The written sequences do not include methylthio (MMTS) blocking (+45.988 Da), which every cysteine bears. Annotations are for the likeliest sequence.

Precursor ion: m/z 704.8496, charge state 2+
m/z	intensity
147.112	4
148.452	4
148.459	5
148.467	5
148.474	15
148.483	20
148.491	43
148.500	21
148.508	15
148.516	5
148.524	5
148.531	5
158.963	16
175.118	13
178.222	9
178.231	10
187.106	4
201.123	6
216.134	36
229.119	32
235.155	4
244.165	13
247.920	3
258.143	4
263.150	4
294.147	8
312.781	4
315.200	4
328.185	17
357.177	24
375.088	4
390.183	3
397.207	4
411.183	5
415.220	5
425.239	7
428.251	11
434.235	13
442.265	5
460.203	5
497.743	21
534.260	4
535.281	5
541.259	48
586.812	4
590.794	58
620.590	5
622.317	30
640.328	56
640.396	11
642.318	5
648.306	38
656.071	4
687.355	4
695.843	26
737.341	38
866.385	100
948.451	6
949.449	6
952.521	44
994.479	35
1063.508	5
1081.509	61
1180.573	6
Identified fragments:
y1 +R: 175.118
y4 +AST: 434.235
y5 +T: 535.281
y6 +S: 622.317
y7 +D: 737.341
y8 +E: 866.385
y9 +K: 994.479
y9^2: 497.743
y10 +S: 1081.509
y10^2: 541.259
y11 +V: 1180.573
y11^2: 590.794
y12^2 +D: 648.306
b2 +LD: 229.119
b3 +V: 328.185
b4 +S: 415.220
y10-18: 1063.508
b4-18: 397.207
a2: 201.123
p-18^2: 695.843
int VS: 187.106
int SK: 216.134
int KE: 258.143
int VSK: 315.200
int SKED: 460.203
Ranked matches: {"LDVSKEDSTASTR": 0.99}
PTMs: none; Molecular formula: C56H97N17O25; Monoisotopic mass: 1407.6842 Da; Mass error: +0.4 ppm; Share of listed intensity explained: 59%; Backbone bonds with an ion: 10 of 12; Protein: Protein ELYS (Ahctf1, Q8CJF7); Location: 1311-1323; Organism: Mus musculus; Stretches of unproven order: A10-T12

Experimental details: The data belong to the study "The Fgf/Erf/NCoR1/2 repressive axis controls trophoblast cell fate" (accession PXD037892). The sample is from Mus musculus. enzyme=trypsin. For these spectra the fragmentation method was HCD.